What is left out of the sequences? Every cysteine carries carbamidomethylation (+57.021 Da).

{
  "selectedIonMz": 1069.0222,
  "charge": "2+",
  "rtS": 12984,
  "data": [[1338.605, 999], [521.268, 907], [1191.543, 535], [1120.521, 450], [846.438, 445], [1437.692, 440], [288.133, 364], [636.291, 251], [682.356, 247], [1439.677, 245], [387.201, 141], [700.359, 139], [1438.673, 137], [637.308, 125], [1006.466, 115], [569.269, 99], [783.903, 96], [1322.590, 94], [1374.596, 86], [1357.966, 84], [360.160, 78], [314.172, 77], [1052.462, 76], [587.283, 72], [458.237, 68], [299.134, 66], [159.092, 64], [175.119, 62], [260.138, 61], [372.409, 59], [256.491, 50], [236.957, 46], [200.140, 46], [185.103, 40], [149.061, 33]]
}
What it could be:
1. TWVAELVFANCPLN[+0.9840]GTSTR [99%]
Mods: deamidation on N14; Formula: C94H145N25O30S; Neutral mass: 2136.030 Da; Residues whose order the peaks leave open: T1-W2, P12-L13, G15-T18
Identified fragments: imm W = 159.092 | y1 = 175.119 | a2 = 260.138 | b2 = 288.133 | internal-AEL = 314.172 | b3 = 387.201 | b4 = 458.237 | y5 = 521.268 | b5-H2O = 569.269 | b5 = 587.283 | y6 = 636.291 | b6-H2O = 682.356 | b6 = 700.359 | y8 = 846.438 | y9 = 1006.466 | y10 = 1120.521 | y11 = 1191.543 | y12 = 1338.605 | y13 = 1437.692

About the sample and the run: The material is from Homo sapiens. Proteolytic enzyme: trypsin. Ion dissociation was performed by HCD.